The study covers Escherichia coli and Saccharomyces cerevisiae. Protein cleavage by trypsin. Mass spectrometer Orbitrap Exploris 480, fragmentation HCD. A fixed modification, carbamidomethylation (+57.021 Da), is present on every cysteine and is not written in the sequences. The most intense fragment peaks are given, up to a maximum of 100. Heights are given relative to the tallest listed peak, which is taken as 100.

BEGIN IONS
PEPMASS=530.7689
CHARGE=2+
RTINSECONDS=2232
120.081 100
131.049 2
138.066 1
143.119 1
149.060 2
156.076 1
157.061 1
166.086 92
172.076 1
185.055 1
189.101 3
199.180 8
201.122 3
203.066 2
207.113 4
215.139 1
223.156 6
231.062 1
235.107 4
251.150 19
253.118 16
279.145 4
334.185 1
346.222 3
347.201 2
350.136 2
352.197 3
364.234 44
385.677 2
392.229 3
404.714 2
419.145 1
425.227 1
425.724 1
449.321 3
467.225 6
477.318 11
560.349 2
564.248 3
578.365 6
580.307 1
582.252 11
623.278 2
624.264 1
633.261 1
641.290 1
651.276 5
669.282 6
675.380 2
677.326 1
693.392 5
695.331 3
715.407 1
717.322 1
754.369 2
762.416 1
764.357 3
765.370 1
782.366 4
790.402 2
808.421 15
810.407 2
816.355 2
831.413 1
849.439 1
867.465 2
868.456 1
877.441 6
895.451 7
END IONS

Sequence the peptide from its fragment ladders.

The precursor sits at m/z 530.7689 with charge 2+, so the neutral mass is 1059.523 Da.

b series, read from the N-terminus, starting from a proton (1.007):
b 364.234: +363.227 = a stretch that the mass alone does not identify
b 477.318: +113.084 = L/I
b 578.365: +101.047 = T
b 693.392: +115.027 = D
b 808.421: +115.029 = D
b 895.451: +87.030 = S
End of the b ladder to MH+ - H2O: 147.07 = F

From these steps alone: <363.227>LTDDSF. L = Leu or Ile.

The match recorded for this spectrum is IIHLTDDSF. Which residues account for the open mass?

- IIH: calculated 363.227, observed 363.227
Total: 1059.524 Da calculated, 1059.523 Da from the precursor.

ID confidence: very high, 99%
Identified fragments: 166.086 (y1 +F), 253.118 (y2 +S), 364.234 (b3 +IIH), 477.318 (b4 +L), 578.365 (b5 +T), 693.392 (b6 +D), 347.201 (b6 2+), 808.421 (b7 +D), 404.714 (b7 2+), 895.451 (b8 +S), 235.107 (y2-H2O), 350.136 (y3-H2O), 816.355 (y7-H2O), 346.222 (b3-H2O), 560.349 (b5-H2O), 675.380 (b6-H2O), 790.402 (b7-H2O), 877.441 (b8-H2O), 199.180 (a2), 449.321 (a4), 185.055 (int. DS-H2O), 203.066 (int. DS), 215.139 (int. LT), 223.156 (int. IH-CO), 231.062 (int. DD), 251.150 (int. IH), 334.185 (int. HLT-H2O), 352.197 (int. HLT), 467.225 (int. HLTD), 120.081 (F immonium)